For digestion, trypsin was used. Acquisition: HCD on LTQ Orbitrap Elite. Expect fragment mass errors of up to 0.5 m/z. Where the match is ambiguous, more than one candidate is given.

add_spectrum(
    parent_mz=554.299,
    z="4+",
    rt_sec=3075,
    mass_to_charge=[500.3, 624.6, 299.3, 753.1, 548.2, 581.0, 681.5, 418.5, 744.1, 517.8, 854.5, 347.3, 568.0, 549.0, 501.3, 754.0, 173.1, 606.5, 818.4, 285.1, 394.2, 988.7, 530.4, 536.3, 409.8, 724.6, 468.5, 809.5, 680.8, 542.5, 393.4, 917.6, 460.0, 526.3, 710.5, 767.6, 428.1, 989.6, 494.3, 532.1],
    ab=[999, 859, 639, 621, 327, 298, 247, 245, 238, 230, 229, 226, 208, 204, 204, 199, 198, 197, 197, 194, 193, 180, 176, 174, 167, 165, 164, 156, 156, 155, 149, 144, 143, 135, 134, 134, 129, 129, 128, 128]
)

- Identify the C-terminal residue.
  K = lysine.

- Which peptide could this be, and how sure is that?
  ERTIPIGSISTAAVHEYLEK - near certain, 99%

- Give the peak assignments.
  {"y5": 681.5, "y6": 818.4, "y6^2": 409.8, "y7": 917.6, "y8": 988.7, "y9^2": 530.4, "y10^2": 581.0, "y11^2": 624.6, "y12^2": 680.8, "y13^2": 724.6, "y14^2": 753.1, "y15^2": 809.5, "b4": 500.3, "b5^2": 299.3, "b6": 710.5, "b8": 854.5, "b8^2": 428.1, "b7 or b15^2": 767.6, "b4 iso1": 501.3, "y8 iso1": 989.6}